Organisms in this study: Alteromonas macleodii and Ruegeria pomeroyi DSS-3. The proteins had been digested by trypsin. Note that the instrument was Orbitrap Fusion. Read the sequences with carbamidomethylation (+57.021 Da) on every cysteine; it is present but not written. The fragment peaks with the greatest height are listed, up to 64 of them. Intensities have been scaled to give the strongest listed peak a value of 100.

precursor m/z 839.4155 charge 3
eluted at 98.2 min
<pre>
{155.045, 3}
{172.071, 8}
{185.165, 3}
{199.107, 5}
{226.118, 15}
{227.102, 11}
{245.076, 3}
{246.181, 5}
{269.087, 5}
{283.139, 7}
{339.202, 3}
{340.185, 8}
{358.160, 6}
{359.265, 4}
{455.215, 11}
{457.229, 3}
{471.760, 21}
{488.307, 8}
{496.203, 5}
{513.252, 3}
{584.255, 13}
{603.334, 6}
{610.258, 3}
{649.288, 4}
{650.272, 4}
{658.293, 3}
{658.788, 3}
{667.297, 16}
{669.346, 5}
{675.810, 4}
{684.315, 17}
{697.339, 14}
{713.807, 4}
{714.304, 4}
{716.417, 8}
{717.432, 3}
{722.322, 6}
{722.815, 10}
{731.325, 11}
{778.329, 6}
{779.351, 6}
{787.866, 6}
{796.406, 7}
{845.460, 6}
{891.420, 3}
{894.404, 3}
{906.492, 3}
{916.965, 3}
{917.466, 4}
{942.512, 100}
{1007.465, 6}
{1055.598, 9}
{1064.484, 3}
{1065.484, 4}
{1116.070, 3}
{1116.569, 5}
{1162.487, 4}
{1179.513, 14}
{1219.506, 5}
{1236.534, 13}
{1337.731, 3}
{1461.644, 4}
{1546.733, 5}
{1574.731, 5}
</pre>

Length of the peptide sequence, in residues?
Its length is 24 residues.

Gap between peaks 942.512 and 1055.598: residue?
The distance between the peaks is 113.086, which fits the residue mass of leucine or isoleucine (L/I), 113.084.

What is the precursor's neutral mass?
2515.225 Da, found by subtracting 1.00728 from the m/z and multiplying the difference by 3.

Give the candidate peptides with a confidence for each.
GNNGGQRPPEGDGPQIPEIDELVK
Probability correct: 99%

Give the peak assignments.
b2-17 at 155.045; b2 at 172.071; internal-PE-28 at 199.107; internal-PQ at 226.118; internal-PE at 227.102; internal-DE at 245.076; y2 at 246.181; b3-17 at 269.087; internal-GPQ at 283.139; internal-PQI at 339.202; internal-IPE at 340.185; internal-EID at 358.160; y3 at 359.265; internal-PEID at 455.215; internal-DELV at 457.229; y8^2 at 471.760; y4 at 488.307; internal-PPEGD at 496.203; internal-PEIDE at 584.255; y5 at 603.334; b13-17^2 at 610.258; b14-18^2 at 658.293; b14-17^2 at 658.788; b14^2 at 667.297; b7 at 684.315; internal-PEIDEL at 697.339; y6 at 716.417; b15-18^2 at 722.322; b15-17^2 at 722.815; b15^2 at 731.325; b16-17^2 at 779.351; b16^2 at 787.866; y7 at 845.460; y17^2 at 916.965; y17^2+i at 917.466; y8 at 942.512; b10 at 1007.465; y9 at 1055.598; b11 at 1064.484; y21^2 at 1116.070; y21^2+i at 1116.569; b12-17 at 1162.487; b12 at 1179.513; b13-17 at 1219.506; b13 at 1236.534; y12 at 1337.731; b15 at 1461.644; a16 at 1546.733; b16 at 1574.731

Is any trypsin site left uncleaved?
No.